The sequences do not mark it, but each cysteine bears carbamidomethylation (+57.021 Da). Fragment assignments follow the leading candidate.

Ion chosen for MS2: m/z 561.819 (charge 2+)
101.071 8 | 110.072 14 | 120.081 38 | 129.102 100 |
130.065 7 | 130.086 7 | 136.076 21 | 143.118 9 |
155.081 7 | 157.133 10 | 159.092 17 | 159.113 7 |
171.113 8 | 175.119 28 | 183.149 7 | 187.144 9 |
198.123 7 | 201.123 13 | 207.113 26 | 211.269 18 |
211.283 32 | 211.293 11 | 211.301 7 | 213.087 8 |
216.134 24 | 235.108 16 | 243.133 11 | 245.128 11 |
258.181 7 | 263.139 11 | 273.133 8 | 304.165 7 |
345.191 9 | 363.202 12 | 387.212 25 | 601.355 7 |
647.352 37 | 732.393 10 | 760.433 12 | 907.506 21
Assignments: 120.081: imm. F | 647.352: y5 | 175.119: y1 | 216.134: b2 | 907.506: y7 | 760.433: y6 | 363.202: b3 | 345.191: b3-H2O | 198.123: b2-H2O
Interpretation: SKFLPLFDR
ID confidence: almost certain
Not ruled out: none close
Mods: none
Monoisotopic mass: 1121.6233 Da
Intensity explained: 29%
Cleavages seen: 4 of 8
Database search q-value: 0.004
Order not shown by the fragments: S1-K2, P5-D8

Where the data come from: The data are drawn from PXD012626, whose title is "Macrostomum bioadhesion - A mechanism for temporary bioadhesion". Sample organism: Macrostomum lignano. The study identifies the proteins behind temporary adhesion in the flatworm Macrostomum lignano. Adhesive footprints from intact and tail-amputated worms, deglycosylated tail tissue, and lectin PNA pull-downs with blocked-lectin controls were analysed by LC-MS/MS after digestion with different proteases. Recorded for this sample: strain: DV1. The sample was digested using trypsin. Instrument: Q Exactive (fragmentation by HCD).